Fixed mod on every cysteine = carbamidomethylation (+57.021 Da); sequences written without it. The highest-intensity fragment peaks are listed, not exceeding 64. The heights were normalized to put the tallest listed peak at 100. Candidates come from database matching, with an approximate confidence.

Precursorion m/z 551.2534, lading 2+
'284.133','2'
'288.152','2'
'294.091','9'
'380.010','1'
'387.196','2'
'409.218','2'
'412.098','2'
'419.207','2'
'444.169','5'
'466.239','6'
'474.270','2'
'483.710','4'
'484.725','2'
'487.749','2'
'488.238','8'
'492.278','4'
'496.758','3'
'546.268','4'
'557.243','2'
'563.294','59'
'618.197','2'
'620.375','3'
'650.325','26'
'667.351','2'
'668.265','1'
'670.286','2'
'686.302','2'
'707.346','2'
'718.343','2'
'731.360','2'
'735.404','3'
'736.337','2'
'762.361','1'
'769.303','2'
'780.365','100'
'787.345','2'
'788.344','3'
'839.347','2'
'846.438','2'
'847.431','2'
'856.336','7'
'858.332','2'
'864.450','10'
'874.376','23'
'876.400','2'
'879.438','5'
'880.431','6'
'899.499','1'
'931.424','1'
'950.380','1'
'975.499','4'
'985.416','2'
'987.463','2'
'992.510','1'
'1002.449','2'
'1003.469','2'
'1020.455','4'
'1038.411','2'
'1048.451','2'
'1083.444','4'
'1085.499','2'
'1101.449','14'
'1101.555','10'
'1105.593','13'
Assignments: 284.133 y3, 444.169 y4, 557.243 y5, 686.302 y6, 787.345 y7, 874.376 y8, 985.416 y9-17, 1002.449 y9
Proposed peptide: VQSTELCAGH (0.90)
PTMs: only the fixed ones | Elemental formula: C44H72N14O17S | Theoretical neutral mass: 1100.4921 Da | Error: +0.2 ppm | Organism: Homo sapiens | Termini: one end was not made by the enzyme | Order not shown by the fragments: A8-H10

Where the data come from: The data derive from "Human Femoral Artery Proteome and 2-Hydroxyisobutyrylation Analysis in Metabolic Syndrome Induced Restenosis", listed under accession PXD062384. The sample comes from Homo sapiens. Protease for the digest: trypsin. MS instrument: timsTOF Pro. Fragment peaks have been charge-reduced to 1+ wherever their charge could be determined.